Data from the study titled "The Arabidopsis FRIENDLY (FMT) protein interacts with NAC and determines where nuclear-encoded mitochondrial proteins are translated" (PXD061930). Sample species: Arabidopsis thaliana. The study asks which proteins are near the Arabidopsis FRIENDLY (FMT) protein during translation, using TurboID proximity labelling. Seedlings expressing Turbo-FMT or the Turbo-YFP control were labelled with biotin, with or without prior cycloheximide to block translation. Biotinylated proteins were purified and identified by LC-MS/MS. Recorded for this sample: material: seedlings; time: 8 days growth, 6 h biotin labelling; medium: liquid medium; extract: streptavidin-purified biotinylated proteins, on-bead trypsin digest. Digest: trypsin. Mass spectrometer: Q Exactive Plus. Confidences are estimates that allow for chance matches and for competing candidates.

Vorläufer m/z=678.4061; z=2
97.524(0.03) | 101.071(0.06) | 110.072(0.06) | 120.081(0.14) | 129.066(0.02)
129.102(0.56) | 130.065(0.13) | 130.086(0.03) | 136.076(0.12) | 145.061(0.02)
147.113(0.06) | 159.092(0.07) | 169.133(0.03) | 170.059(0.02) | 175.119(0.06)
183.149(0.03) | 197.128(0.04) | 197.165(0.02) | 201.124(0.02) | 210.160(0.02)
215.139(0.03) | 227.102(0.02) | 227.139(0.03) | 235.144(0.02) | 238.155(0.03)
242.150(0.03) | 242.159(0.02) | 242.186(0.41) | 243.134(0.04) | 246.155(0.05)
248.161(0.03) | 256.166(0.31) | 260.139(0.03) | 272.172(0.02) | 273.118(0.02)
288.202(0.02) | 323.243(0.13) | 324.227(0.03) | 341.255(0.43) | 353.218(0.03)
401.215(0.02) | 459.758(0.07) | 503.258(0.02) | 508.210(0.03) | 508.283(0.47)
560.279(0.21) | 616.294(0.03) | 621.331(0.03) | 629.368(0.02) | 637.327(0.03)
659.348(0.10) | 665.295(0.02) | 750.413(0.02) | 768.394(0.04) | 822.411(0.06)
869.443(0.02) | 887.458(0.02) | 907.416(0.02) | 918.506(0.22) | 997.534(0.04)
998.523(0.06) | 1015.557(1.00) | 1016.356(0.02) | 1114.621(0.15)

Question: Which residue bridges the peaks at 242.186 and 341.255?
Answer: A residue mass of 99.068, that of valine (V), matches the observed gap of 99.069.

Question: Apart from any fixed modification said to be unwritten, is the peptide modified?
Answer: None.

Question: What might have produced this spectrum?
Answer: LKVPPALNQFTK
Estimated confidence: confident

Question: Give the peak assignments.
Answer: immonium Q (101.071), immonium F (120.081), y1-18 (129.102), y1-17 (130.086), y1 (147.113), int VP-28 (169.133), int VP (197.128), b2 (242.186), y2 (248.161), b3-18 (323.243), b3-17 (324.227), b3 (341.255), y8^2+ (459.758), int LNQF (503.258), y9^2+ (508.283), y5 (637.327), y6 (750.413), y8 (918.506), y9-17 (998.523), y9 (1015.557), y10 (1114.621)

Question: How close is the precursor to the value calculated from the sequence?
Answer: Error in ppm: +0.3 (calculated m/z 678.4059).

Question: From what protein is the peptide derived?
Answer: Large ribosomal subunit protein eL8z (RPL7AA, P49692), residues 66 to 77; number of other genes with the same peptide: 4.

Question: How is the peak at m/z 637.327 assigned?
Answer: Peak m/z 637.327 -> y5: the last 5 residues (NQFTK), charge 1+.